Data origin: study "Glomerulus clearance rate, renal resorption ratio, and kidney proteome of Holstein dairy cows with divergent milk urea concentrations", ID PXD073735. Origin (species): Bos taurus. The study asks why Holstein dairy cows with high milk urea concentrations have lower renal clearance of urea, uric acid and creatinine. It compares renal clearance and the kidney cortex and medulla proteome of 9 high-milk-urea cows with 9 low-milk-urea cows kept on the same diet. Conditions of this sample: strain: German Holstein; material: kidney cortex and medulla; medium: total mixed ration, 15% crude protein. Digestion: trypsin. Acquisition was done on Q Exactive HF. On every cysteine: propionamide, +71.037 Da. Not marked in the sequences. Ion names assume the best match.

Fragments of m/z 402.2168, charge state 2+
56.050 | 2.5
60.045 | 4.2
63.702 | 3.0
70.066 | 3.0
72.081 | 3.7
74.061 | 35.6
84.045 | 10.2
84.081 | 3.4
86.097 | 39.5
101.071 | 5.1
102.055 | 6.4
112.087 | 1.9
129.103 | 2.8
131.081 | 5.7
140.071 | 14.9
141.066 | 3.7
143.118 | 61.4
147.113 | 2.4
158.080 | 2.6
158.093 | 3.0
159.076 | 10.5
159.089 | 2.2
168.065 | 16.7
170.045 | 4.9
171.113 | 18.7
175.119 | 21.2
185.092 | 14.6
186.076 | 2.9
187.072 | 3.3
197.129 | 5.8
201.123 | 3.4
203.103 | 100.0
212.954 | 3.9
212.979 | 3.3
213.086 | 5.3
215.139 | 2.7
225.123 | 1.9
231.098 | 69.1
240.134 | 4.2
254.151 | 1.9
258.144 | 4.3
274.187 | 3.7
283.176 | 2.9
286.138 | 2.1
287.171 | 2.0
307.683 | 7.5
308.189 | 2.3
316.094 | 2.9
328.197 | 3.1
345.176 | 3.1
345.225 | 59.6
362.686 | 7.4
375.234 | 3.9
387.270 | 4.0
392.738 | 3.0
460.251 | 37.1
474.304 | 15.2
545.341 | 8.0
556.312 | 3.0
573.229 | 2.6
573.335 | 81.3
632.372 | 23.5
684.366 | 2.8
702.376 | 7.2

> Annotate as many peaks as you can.
175.119 = y1, 345.225 = y3, 460.251 = y4, 573.335 = y5, 287.171 = y5^2, 702.376 = y6, 231.098 = b2, 158.093 = y1-NH3, 328.197 = y3-NH3, 556.312 = y5-NH3, 684.366 = y6-H2O, 213.086 = b2-H2O, 74.061 = a1, 203.103 = a2, 143.118 = internal-GL-CO, 171.113 = internal-GL, 286.138 = internal-LDG, 84.045 = imm E-H2O, 86.097 = imm L/I, 102.055 = imm E, 112.087 = imm R-NH3

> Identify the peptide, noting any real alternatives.
TELDGLR
Confidence in the match: 0.98

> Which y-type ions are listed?
y1, y3, y4, y5 and y6.

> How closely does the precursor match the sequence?
m/z (calc) = 402.2165; error = +0.7 ppm.

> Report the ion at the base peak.
That peak, m/z 203.103, is a2: the first 2 residues (TE), charge 1+, minus CO.

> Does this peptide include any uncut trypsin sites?
No, none.